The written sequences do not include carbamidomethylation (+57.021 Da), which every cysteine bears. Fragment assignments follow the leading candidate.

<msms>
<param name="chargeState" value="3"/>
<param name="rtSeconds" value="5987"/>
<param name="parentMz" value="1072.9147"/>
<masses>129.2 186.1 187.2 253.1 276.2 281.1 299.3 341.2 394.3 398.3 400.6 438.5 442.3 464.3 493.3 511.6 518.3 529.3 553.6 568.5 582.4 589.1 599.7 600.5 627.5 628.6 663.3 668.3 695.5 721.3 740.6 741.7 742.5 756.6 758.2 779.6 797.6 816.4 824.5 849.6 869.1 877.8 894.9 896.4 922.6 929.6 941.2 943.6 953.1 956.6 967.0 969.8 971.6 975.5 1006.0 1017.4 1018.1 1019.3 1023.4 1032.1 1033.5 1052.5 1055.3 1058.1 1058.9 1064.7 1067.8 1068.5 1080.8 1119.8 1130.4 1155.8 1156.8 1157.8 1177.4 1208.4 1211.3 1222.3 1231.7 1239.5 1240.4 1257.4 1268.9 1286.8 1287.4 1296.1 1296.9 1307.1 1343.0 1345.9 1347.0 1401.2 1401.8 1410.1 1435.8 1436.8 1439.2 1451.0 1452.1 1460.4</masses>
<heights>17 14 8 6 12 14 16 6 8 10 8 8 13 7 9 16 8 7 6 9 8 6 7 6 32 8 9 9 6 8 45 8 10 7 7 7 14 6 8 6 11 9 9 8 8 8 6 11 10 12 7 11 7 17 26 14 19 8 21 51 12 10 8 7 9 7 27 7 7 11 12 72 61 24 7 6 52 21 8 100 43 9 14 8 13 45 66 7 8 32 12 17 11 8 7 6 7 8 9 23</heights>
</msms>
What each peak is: y2 = 276.2 | y4 = 518.3 | y7 = 816.4 | y8 = 929.6 | y10 = 1155.8 | y22++ = 1239.5 | y23++ = 1296.1 | b2 = 186.1 | b3 = 299.3 | b6 = 627.5 | b7 = 740.6 | b8 = 797.6 | y23-H2O++ = 1286.8 | y26-H2O++ = 1451.0 | b8-H2O = 779.6 | b6 13C = 628.6 | b7 13C = 741.7 | y10 13C = 1156.8
Putative peptide: GKITQVIGPVVDVQFDDHLPEILNALETR [firm, 99%]
PTMs: none | Intensity explained: 31% | Backbone bonds with an ion: 10 of 28 | Source protein: ATP synthase subunit beta (atpD, A0A1S1P256) | Species: Methylorubrum extorquens | Measured neutral mass: 3215.722 Da

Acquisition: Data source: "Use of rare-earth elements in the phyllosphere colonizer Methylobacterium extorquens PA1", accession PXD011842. Biological source: Methylorubrum extorquens PA1. Recorded for this sample: strain: PA1; material: bacterial cells. Digestion: trypsin. How were the spectra acquired? On Orbitrap Fusion, using HCD. The fragment scans are low resolution (about ±0.5 m/z).